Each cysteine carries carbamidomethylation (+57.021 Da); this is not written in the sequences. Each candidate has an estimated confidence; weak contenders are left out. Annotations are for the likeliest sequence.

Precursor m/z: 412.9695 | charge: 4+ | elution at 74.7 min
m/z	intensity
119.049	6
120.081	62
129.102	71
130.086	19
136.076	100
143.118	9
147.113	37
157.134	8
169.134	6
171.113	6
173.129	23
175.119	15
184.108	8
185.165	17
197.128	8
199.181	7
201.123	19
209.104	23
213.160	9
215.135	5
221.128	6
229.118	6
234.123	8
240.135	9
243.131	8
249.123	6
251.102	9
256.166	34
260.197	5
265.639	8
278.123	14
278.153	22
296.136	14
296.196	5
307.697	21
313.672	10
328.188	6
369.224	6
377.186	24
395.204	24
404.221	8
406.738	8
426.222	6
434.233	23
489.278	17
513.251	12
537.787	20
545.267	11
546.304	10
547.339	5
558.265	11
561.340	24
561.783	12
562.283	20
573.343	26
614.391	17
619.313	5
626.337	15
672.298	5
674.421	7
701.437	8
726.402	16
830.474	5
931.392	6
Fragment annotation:
147.11: y1
278.15: y2
573.34: y5
701.44: y6
830.47: y7
489.28: y8²⁺
546.30: y9²⁺
209.10: b2
296.14: b3
395.20: b4
558.27: b5
129.10: y1-H2O
130.09: y1-NH3
406.74: y7-H2O²⁺
537.79: y9-NH3²⁺
619.31: y10-NH3²⁺
278.12: b3-H2O
931.39: b8-NH3
169.13: PV-CO internal
197.13: PV internal
296.20: PVV internal
120.08: immonium F
136.08: immonium Y
Candidate peptides:
  AHSVYNFEKPVVMK	0.99
Modified residues: none
Molecular formula: C76H117N19O20S
Calculated mass: 1647.8443 Da
Matched intensity: 52%
Bonds covered: 10 of 13
Residues the ladder does not order: A1-H2, P10-V12

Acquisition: The biological source of the sample is Homo sapiens. Sample details: material: glioblastoma cell line cells. Fragmentation was carried out by HCD.